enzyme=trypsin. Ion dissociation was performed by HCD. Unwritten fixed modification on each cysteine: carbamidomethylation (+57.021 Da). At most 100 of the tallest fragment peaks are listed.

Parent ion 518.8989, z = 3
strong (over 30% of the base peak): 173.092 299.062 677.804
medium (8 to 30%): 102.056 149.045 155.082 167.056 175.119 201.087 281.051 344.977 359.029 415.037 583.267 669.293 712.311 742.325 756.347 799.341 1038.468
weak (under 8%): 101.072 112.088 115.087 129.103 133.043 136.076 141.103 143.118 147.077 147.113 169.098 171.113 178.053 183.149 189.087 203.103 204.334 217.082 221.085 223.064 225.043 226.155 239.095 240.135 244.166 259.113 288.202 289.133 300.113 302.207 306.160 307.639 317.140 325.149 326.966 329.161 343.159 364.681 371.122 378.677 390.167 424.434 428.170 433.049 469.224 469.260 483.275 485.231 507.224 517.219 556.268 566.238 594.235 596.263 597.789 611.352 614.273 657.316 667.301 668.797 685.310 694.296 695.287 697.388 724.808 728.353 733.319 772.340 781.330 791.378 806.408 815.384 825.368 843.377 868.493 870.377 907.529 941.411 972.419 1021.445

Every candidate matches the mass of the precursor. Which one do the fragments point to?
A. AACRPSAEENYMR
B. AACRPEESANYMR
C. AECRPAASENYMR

Final answer: C, AECRPAASENYMR. Matched b and y ions by option: 9 for A, 10 for B and 23 for C.

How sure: near certain
Ions assigned: 102.056: imm. E, 112.088: imm. R-17, 133.043: imm. C(cam), 136.076: imm. Y, 141.103: PA-28 internal, 169.098: PA internal, 173.092: a2, 175.119: y1, 189.087: SE-28 internal, 201.087: b2, 217.082: SE internal, 240.135: PAA internal, 259.113: b4^2+, 289.133: y2-17, 306.160: y2, 307.639: b5^2+, 317.140: CR internal, 343.159: b6^2+, 378.677: b7^2+, 469.224: y3, 485.231: CRPA internal, 517.219: b4, 566.238: y4-17, 583.267: y4, 596.263: b5-18, 597.789: y10^2+, 614.273: b5, 657.316: a6, 667.301: b6-18, 668.797: y11-18^2+, 669.293: y11-17^2+, 677.804: y11^2+, 685.310: b6, 694.296: y5-18, 695.287: y5-17, 712.311: y5, 728.353: a7, 733.319: y12-18^2+, 742.325: y12^2+, 756.347: b7, 781.330: y6-18, 799.341: y6, 815.384: a8, 825.368: b8-18, 843.377: b8, 870.377: y7, 941.411: y8, 972.419: b9, 1021.445: y9-17, 1038.468: y9